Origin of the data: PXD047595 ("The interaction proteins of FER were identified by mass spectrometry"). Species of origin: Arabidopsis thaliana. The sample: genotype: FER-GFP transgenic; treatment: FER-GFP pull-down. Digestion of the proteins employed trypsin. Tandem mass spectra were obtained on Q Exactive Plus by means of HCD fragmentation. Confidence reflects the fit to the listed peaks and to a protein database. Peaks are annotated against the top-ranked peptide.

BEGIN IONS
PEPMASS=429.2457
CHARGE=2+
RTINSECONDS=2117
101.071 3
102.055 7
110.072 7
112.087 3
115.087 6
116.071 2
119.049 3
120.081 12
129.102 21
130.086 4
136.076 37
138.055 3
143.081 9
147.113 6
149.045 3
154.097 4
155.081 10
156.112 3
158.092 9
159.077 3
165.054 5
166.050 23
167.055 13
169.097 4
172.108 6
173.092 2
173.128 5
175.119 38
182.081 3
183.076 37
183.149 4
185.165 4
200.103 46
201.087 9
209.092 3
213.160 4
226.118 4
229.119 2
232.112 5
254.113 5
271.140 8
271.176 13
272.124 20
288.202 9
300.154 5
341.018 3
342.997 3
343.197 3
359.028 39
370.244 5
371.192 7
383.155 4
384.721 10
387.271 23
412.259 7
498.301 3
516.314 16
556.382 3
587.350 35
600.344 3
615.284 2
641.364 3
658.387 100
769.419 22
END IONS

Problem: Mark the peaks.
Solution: 175.12 = y1, 288.20 = y2, 387.27 = y3, 516.31 = y4, 587.35 = y5, 658.39 = y6, 200.10 = b2, 271.14 = b3, 158.09 = y1-NH3, 271.18 = y2-NH3, 370.24 = y3-NH3, 498.30 = y4-H2O, 641.36 = y6-NH3, 769.42 = y7-NH3, 384.72 = y7-H2O++, 183.08 = b2-NH3, 254.11 = b3-NH3, 172.11 = a2, 115.09 = internal-AA-CO, 143.08 = internal-AA, 173.09 = internal-AE-CO, 185.17 = internal-VL-CO, 201.09 = internal-AE, 213.16 = internal-VL, 229.12 = internal-EV, 272.12 = internal-AAE, 300.15 = internal-AEV, 371.19 = internal-AAEV, 101.07 = Imm-Q, 102.06 = Imm-E, 112.09 = Imm-R-NH3

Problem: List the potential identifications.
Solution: AQAAEVLR (99%)